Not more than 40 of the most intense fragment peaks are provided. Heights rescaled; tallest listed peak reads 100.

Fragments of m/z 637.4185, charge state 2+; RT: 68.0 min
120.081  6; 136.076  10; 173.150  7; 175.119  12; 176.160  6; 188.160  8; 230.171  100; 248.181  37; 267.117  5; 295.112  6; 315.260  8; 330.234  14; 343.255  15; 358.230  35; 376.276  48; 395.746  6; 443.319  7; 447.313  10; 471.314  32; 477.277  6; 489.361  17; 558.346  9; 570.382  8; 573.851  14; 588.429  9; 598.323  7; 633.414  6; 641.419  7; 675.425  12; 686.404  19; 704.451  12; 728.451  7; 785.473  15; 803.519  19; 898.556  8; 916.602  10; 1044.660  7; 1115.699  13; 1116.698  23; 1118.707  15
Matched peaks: y1+ (376.28), y2+ (447.31), y4+ (633.41), y5+ (704.45), y6+ (803.52), b1+ (343.26), b2+ (471.31), b3+ (570.38), b4+ (641.42), b5+ (728.45), b7+ (898.56), a1+ (315.26), a2+ (443.32), intact tag (230.17)
Best candidate: (tmt)-LQVASVAK(tmt)
Posterior probability: 98%
Could also be: nothing close
Modifications: a TMT 6/10/11-plex tag on the N-terminus and a TMT 6/10/11-plex tag on K8; Molecular formula: C52[13C]8H106N12[15N]2O15; Precursor mass error: +4.2 ppm; Intensity explained: 47%; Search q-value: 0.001; Organism: Mus musculus; Observed mass: 1272.822 Da
Likely co-fragmented peptide: (tmt)-QISQVLK(tmt), charge 2, m/z 637.42; its peaks: y2+ (489.36), b3+ (558.35), y3+ (588.43), b4+ (686.40), b5+ (785.47), y6+ (916.60)

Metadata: The sample under study is from Mus musculus. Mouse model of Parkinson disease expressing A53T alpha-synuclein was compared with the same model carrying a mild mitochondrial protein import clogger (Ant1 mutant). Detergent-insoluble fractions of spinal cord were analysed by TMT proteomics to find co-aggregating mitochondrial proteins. Experimental condition: material: spinal cord, Triton X-100 insoluble fraction; extract: 0.5% Triton X-100 insoluble fraction. Digestion: trypsin. Mass spectrometer used: Orbitrap Fusion Lumos.